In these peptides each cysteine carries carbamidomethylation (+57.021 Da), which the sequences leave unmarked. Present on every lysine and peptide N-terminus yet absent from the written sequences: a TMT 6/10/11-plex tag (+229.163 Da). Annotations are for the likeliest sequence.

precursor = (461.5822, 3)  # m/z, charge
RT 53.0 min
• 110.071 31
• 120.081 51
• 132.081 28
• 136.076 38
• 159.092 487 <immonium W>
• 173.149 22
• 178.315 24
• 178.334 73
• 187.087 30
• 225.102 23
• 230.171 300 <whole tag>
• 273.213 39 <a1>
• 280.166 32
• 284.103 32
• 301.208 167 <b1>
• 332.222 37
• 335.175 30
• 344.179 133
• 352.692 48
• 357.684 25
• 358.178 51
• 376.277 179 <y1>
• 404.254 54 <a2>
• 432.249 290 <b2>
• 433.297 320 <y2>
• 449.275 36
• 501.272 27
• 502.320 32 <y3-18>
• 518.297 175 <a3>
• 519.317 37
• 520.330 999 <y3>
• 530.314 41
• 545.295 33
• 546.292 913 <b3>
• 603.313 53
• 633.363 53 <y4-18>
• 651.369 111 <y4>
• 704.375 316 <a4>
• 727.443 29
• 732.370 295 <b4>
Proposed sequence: AMNWMSGK 0.99
Modifications: only the fixed ones; Molecular formula: C55[13C]8H101N13[15N]2O15S2; Theoretical neutral mass: 1381.7252 Da; Intensity explained: 83%; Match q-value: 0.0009; From protein: ATP-dependent 6-phosphofructokinase, muscle type (PFKM, P08237); Protein positions: 683-690; Observed mass: 1381.725 Da; Stretches of unproven order: none

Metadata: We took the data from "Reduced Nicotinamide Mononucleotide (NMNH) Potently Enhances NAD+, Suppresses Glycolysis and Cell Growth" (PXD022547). Source organism: Homo sapiens. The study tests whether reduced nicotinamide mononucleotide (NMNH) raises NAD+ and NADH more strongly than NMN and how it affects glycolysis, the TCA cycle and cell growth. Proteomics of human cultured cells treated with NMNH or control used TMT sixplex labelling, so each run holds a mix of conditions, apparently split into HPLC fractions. Sample conditions: material: cultured cells. Proteolytic enzyme: trypsin. Instrument: Orbitrap Fusion Lumos, HCD.